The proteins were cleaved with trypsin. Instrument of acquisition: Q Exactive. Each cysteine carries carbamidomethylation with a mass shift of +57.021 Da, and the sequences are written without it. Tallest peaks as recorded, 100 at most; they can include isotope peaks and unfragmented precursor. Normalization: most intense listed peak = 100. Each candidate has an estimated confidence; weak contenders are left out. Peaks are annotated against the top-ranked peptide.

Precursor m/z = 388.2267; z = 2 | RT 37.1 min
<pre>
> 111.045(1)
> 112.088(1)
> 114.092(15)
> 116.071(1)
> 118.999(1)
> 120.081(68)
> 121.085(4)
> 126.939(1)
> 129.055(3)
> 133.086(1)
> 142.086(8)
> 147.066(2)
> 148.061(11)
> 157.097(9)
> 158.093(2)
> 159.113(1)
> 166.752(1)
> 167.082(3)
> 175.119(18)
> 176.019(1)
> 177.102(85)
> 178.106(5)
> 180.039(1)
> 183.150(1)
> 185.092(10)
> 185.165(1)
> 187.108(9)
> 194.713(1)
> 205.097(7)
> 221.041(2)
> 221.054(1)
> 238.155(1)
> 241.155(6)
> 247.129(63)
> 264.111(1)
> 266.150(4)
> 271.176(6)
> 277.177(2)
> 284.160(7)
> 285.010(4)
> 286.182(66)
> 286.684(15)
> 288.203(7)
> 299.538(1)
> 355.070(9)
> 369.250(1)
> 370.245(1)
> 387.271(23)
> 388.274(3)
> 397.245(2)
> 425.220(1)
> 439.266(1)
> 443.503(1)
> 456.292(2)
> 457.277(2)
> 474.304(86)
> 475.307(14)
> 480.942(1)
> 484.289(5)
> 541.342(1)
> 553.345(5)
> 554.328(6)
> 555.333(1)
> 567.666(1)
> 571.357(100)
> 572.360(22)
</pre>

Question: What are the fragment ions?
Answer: y1 (175.119), y2 (288.203), y4 (474.304), y5 (571.357), y5^2+ (286.182), b2 (205.097), y1-17 (158.093), y2-17 (271.176), y3-17 (370.245), y4-18 (456.292), y4-17 (457.277), y5-18 (553.345), y5-17 (554.328), y5-18^2+ (277.177), a2 (177.102), internal PS-28 (157.097), internal SV-28 (159.113), internal PS-18 (167.082), internal PS (185.092), internal SV (187.108), internal PSV-18 (266.150), internal PSV (284.160), internal PSVL (397.245), imm(R-17) (112.088), imm(F) (120.081), imm(F) 13C (121.085), a2 13C (178.106), y5^2+ 13C (286.684), y4 13C (475.307), y5-17 13C (555.333), y5 13C (572.360)

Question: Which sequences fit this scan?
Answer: GFPSVLR, probable

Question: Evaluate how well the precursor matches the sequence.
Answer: theoretical_mz=388.2267; error=0.0 ppm.

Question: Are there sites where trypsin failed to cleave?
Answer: Missed cleavages: none.

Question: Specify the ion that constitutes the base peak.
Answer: m/z 571.357 is identified as y5, representing the last 5 residues (PSVLR), charge 1+.

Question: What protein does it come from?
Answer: Immunoglobulin heavy constant mu (IGHM, P01871), residues 55 to 61; the same sequence is also encoded elsewhere (other genes: 1).